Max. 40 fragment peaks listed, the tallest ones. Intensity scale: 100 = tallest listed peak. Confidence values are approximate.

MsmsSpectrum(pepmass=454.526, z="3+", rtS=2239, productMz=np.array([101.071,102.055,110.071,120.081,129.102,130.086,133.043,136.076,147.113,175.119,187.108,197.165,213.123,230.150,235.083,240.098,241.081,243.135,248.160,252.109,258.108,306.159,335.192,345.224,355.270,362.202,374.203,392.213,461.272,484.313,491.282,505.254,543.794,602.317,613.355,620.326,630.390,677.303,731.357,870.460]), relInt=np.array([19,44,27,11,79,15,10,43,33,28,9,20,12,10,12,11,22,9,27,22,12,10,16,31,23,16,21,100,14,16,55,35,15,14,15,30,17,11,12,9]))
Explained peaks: 505.25 y4, 345.22 y3, 175.12 y1, 110.07 imm. H, 252.11 b2, 235.08 b2-NH3, 120.08 imm. F, 677.30 y6, 133.04 imm. C(cam)
Peptide call: NHFNDGGDC[Carbamidomethyl]GLR - 0.90
Matched intensity: 20% | Bonds covered: 5 of 11 | Protein match: Large ribosomal subunit protein uL30 (DPMN_069956, A0A9D3Z553) | Residues: 221-232 | Precursor neutral mass: 1360.556 Da

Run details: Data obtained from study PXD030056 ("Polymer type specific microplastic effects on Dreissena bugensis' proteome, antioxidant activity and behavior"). Sample origin: Dreissena rostriformis bugensis. Experimental condition: material: digestive gland. Digestion: trypsin. Recorded on Q Exactive HF-X.